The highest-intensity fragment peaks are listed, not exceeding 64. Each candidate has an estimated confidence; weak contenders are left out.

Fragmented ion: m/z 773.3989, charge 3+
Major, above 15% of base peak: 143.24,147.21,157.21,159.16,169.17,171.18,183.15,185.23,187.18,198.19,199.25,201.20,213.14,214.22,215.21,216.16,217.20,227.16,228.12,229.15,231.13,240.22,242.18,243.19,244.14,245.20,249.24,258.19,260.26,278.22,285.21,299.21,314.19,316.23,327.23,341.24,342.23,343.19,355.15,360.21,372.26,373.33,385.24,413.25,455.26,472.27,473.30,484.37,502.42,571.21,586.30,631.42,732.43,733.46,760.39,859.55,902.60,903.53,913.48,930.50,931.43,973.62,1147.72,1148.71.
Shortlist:
* VASSNSAQNAIQSSAGITEELLK (0.99)
Mods: none; Error: -0.5 ppm; Share of listed intensity explained: 35%; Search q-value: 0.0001; Protein: Coronin (412080, A0A7M7GZA0); Location: 418-440; Order not shown by the fragments: V1-A2, S4-N9, I11-Q12, G16-I17
Fragment ions: y8 = 902.60, b2 = 171.18, b10 = 930.50, y8 iso1 = 903.53, y1 = 147.21, y6 = 732.43, y11 = 1147.72, b3 = 258.19, y9 = 973.62, y2 = 260.26, b10 iso1 = 931.43, a2 = 143.24, y11 iso1 = 1148.71, y4 = 502.42, y5 = 631.42, y3 = 373.33, b12++ = 586.30, y6 iso1 = 733.46, b9 = 859.55

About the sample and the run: The sample analysed here came from Apis mellifera. The sample: material: hemocytes; extract: cell-surface tryptic shaving peptides. Enzyme: trypsin. Instrument: Orbitrap Exploris 240, HCD. Low-resolution MS/MS; allow 0.5 m/z on fragment masses.